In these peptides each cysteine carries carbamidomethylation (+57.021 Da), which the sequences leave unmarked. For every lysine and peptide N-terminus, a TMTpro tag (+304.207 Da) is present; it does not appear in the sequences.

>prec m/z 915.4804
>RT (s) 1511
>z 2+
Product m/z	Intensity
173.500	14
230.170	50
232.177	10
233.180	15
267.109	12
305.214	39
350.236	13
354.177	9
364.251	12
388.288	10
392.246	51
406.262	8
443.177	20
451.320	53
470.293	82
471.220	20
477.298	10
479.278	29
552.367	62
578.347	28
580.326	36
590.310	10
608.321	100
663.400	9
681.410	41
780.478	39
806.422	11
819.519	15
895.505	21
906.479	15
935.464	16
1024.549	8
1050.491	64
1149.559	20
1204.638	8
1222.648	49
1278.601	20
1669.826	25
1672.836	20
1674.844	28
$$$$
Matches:
1. SSEPTEDVETK [99%]
Modifications: only the fixed ones
Chemical formula: C65[13C]14H130N14[15N]4O30
Calculated monoisotopic mass: 1828.9551 Da
Explained intensity: 67%
Cleavages seen: 9 of 10
Residues whose order the peaks leave open: P4-T5
Peaks accounted for: intact tag at 305.214; a1+ at 364.251; b1+ at 392.246; int. PTED at 443.177; y1+ at 451.320; b2+ at 479.278; y2+ at 552.367; a3+ at 580.326; b3-H2O+ at 590.310; b3+ at 608.321; y3-H2O+ at 663.400; y3+ at 681.410; y4+ at 780.478; b5+ at 806.422; y5+ at 895.505; p-H2O++ at 906.479; b6+ at 935.464; y6+ at 1024.549; b7+ at 1050.491; b8+ at 1149.559; y8-H2O+ at 1204.638; y8+ at 1222.648; b9+ at 1278.601

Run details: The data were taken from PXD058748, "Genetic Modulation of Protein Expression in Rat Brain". Derived from Rattus norvegicus. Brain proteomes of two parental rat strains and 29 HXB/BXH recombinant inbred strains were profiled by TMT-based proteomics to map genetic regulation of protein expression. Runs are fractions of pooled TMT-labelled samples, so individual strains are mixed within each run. Experimental condition: material: whole brain. Enzyme: trypsin. The instrument was Orbitrap Fusion, and the fragmentation method was HCD.